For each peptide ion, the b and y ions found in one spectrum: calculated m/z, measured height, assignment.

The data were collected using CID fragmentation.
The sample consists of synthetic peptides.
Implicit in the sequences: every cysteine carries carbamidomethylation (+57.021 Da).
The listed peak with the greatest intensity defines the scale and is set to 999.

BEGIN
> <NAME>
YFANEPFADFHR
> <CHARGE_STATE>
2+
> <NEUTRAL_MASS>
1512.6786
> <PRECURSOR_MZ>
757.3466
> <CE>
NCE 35
n	Mass	I	assignment
1	311.139	60	b2
2	312.178	30	y2
3	382.176	30	b3
4	445.219	50	y7^2
5	459.246	110	y3
6	496.219	30	b4
7	509.741	10	y8^2
8	566.762	40	y9^2
9	574.273	80	y4
10	602.281	300	y10^2
11	625.262	190	b5
12	645.310	60	y5
13	670.291	10	b11^2
14	675.815	60	y11^2
15	722.314	20	b6
16	792.379	40	y6
17	869.383	20	b7
18	889.432	999	y7
19	940.420	40	b8
20	1018.474	140	y8
21	1055.447	40	b9
22	1132.517	130	y9
23	1202.515	20	b10
24	1203.554	150	y10
25	1339.574	60	b11
END

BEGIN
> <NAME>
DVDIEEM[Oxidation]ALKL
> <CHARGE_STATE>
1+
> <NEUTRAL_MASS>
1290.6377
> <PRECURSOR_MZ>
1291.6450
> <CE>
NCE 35
n	Mass	I	assignment
1	443.214	80	b4
2	444.318	30	y4
3	572.256	110	b5
4	591.353	110	y5
5	701.299	160	b6
6	720.396	180	y6
7	848.334	140	b7
8	849.439	120	y7
9	919.371	999	b8
10	962.523	519	y8
11	1032.455	779	b9
12	1077.550	120	y9
13	1160.550	130	b10
14	1176.618	340	y10
END

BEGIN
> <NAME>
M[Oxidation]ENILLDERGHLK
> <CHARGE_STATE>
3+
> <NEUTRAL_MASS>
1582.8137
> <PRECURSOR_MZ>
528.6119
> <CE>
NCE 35
n	Mass	I	assignment
1	260.197	60	y2
2	277.085	80	b2
3	305.693	40	y5^2
4	370.214	779	y6^2
5	391.128	60	b3
6	427.728	180	y7^2
7	454.277	40	y4
8	484.270	360	y8^2
9	504.212	160	b4
10	540.812	320	y9^2
11	594.290	20	b10^2
12	597.354	320	y10^2
13	617.296	40	b5
14	654.375	999	y11^2
15	662.819	140	b11^2
16	718.896	260	y12^2
17	739.421	20	y6
18	845.407	120	b7
19	854.448	20	y7
END

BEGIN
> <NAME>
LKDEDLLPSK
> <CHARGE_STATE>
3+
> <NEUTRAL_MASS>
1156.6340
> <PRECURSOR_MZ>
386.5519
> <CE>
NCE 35
n	Mass	I	assignment
1	147.113	20	y1
2	166.102	80	y3^2
3	222.644	50	y4^2
4	234.145	20	y2
5	242.186	10	b2
6	279.186	20	y5^2
7	301.145	50	b5^2
8	331.198	999	y3
9	357.213	150	b3
10	414.229	350	b7^2
11	444.282	150	y4
12	486.256	10	b4
13	522.782	40	y9^2
14	557.366	20	y5
15	601.283	60	b5
16	714.367	270	b6
17	827.451	30	b7
END

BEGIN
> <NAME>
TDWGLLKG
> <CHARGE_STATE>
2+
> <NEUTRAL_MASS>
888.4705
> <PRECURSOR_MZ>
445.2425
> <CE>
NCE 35
n	Mass	I	assignment
1	204.134	100	y2
2	217.082	410	b2
3	317.218	120	y3
4	337.205	110	y6^2
5	403.161	150	b3
6	407.727	430	b7^2
7	430.302	90	y4
8	460.183	40	b4
9	487.324	330	y5
10	573.267	130	b5
11	673.403	999	y6
12	686.351	380	b6
13	788.430	40	y7
END

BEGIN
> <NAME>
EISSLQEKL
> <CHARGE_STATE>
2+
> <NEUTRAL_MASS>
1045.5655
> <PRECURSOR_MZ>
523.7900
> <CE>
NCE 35
n	Mass	I	assignment
1	243.134	256	b2
2	260.197	511	y2
3	330.166	93	b3
4	359.211	70	y6^2
5	389.239	767	y3
6	402.727	837	y7^2
7	417.198	46	b4
8	458.243	372	b8^2
9	459.269	279	y8^2
10	517.298	488	y4
11	530.282	23	b5
12	630.382	325	y5
13	658.341	70	b6
14	717.414	488	y6
15	787.383	976	b7
16	804.446	999	y7
17	915.478	186	b8
END

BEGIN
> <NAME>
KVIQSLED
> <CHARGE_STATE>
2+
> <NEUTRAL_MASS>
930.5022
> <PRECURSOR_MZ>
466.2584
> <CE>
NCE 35
n	Mass	I	assignment
1	134.045	70	y1
2	228.171	70	b2
3	263.087	320	y2
4	335.218	60	b6^2
5	341.255	310	b3
6	376.171	60	y3
7	399.740	400	b7^2
8	469.313	10	b4
9	556.345	100	b5
10	591.262	360	y5
11	669.429	569	b6
12	704.346	110	y6
13	798.472	999	b7
14	803.415	10	y7
END

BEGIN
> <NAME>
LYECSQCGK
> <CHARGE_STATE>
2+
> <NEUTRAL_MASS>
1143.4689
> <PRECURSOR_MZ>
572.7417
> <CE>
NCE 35
n	Mass	I	assignment
1	204.134	30	y2
2	277.155	270	b2
3	290.131	20	y5^2
4	364.165	140	y3
5	406.197	90	b3
6	434.668	120	y7^2
7	492.223	60	y4
8	516.200	200	y8^2
9	566.228	10	b4
10	579.255	130	y5
11	653.260	20	b5
12	739.286	420	y6
13	781.319	40	b6
14	868.329	999	y7
15	941.349	40	b7
16	998.371	20	b8
17	1031.392	60	y8
END